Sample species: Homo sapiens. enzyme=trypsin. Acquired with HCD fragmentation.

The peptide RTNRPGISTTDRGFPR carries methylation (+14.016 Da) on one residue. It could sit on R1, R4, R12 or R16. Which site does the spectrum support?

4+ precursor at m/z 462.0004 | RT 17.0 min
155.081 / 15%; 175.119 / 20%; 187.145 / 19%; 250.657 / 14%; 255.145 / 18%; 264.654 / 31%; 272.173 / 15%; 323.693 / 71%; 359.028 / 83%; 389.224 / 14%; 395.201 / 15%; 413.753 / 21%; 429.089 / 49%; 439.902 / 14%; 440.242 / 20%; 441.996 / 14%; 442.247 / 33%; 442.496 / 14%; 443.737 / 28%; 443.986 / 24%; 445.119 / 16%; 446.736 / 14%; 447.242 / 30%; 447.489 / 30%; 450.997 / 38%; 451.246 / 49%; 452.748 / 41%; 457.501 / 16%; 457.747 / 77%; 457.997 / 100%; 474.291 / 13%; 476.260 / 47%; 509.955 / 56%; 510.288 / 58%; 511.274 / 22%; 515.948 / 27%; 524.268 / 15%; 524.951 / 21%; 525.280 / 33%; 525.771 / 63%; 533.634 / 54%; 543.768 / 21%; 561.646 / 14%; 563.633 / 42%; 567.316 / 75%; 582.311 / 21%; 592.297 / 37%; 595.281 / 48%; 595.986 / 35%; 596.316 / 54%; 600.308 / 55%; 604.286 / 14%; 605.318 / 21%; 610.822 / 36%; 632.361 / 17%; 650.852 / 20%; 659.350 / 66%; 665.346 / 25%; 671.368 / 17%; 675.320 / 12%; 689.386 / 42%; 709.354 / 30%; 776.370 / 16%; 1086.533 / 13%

The signal assigned to y(1) at 175.119, y(4) at 476.260 and b(14)+++ at 525.280 is compatible with R12 and not with R16. What is seen for y(5)++ at 323.693, y(9)++ at 525.771 and y(12)++ at 659.350 fits R12 and does not fit R4. Modification at R12 explains y(5)++ at 323.693, y(9)++ at 525.771 and y(12)++ at 659.350; modification at R1 does not. RTNRPGISTTDR(me)GFPR, with R12 as the site.

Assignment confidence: 0.99
Peak assignments: precursor-NH3++++ isotope 457.997; precursor-NH3++++ 457.747; y(5)++ 323.693; y(12)++ 659.350; y(9)++ 525.771; b(4)-H2O 510.288; b(11)++ 600.308; y(4) 476.260; y(15)+++ 563.633; y(11)++ 610.822; b(14)+++ 525.280; b(4)++ 264.654; b(6)-NH3 665.346; b(4)-NH3 511.274; y(10)++ 582.311; y(1) 175.119; y(2)-NH3 255.145; precursor-H2O++++ 457.501; y(2) 272.173; b(7)-H2O++ 389.224; y(12)+++ 439.902